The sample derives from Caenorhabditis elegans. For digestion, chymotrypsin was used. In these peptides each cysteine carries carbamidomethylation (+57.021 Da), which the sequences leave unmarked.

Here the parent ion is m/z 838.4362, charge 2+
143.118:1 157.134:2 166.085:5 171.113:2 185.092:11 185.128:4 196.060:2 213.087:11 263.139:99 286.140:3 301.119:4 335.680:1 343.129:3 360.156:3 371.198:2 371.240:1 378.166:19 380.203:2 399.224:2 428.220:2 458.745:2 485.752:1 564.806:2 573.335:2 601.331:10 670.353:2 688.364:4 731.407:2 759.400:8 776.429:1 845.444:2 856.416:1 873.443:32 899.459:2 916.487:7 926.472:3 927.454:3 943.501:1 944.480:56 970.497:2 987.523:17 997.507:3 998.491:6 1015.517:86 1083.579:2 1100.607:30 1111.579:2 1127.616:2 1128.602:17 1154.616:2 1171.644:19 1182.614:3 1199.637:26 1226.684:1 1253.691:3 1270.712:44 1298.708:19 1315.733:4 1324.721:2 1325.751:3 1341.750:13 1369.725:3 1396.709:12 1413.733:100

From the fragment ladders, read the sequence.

Precursor (2+) at m/z 838.4362: neutral mass 1674.858 Da.

Start at 19.018 (water plus a proton) and follow the y series from the C-terminus:
y1 166.085: +147.067 = F
y2 263.139: +97.054 = P
y3 378.166: +115.027 = D
MH+ exceeds the last y ion by 1297.70, corresponding to a gap (residues unknown)

b ladder from the N-terminus, baseline proton = 1.007:
b(n) 371.240: +370.233 = a gap (residues unknown)
b(n) 601.331: +230.091 = possibly E + T, or M + V
b(n) 688.364: +87.033 = S
b(n) 759.400: +71.036 = A
b(n) 873.443: +114.043 = N
b(n) 944.480: +71.037 = A
b(n) 1015.517: +71.037 = A
b(n) 1128.602: +113.085 = L/I
b(n) 1199.637: +71.035 = A
b(n) 1298.708: +99.071 = V
b(n) 1413.733: +115.025 = D
Subtract the last b ion from the whole peptide (MH+, less water): 244.12 = possibly F + P, or L/I + M

Together the steps give <370.233><230.091>SANAALAVDPF, with each open stretch written as its mass. Any L could be I.

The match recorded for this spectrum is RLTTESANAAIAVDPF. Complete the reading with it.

- RLT: calculated 370.233, observed 370.233
- TE: calculated 230.090, observed 230.091
Total: 1674.858 Da calculated, 1674.858 Da from the precursor.

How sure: 0.99
Peak labels:
AV-CO internal: 143.118
AI-CO internal: 157.134
y1: 166.085
AV internal: 171.113
DP-CO internal: 185.092
AI internal: 185.128
DP internal: 213.087
y2: 263.139
AVD internal: 286.140
y3-H2O: 360.156
b3: 371.240
y3: 378.166
IAVD internal: 399.224
b8-H2O++: 428.220
b11++: 564.806
a5: 573.335
b5: 601.331
b6-H2O: 670.353
b6: 688.364
a7: 731.407
b7: 759.400
a8: 845.444
b8-NH3: 856.416
b8: 873.443
y9-H2O: 899.459
a9: 916.487
b9-H2O: 926.472
b9-NH3: 927.454
b9: 944.480
y10-H2O: 970.497
a10: 987.523
b10-H2O: 997.507
b10-NH3: 998.491
b10: 1015.517
a11: 1100.607
b11-NH3: 1111.579
b11: 1128.602
a12: 1171.644
b12-NH3: 1182.614
b12: 1199.637
a13: 1270.712
b13: 1298.708
b14-NH3: 1396.709
b14: 1413.733